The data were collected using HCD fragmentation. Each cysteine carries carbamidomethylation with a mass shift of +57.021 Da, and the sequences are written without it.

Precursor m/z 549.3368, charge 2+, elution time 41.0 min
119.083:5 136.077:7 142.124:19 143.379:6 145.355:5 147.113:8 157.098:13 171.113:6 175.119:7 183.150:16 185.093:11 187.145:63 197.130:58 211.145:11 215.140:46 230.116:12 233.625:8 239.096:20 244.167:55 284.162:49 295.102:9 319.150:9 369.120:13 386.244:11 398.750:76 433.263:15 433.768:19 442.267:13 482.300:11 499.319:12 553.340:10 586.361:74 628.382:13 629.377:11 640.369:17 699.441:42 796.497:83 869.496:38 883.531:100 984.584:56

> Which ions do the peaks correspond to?
147.11  y1
244.17  y2
386.24  y4
499.32  y5
586.36  y6
699.44  y7
796.50  y8
398.75  y8 2+
883.53  y9
442.27  y9 2+
984.58  y10
215.14  b2
482.30  y5-NH3
433.26  y9-H2O 2+
197.13  b2-H2O
284.16  b3-H2O
187.15  a2
157.10  internal-SP-CO
183.15  internal-PI-CO
185.09  internal-SP
211.15  internal-PI
553.34  internal-PISLAA

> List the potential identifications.
ITSPISLAAPK, probability 99%

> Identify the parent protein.
Poly(A) polymerase alpha (PAPOLA, P51003), residues 22 to 32.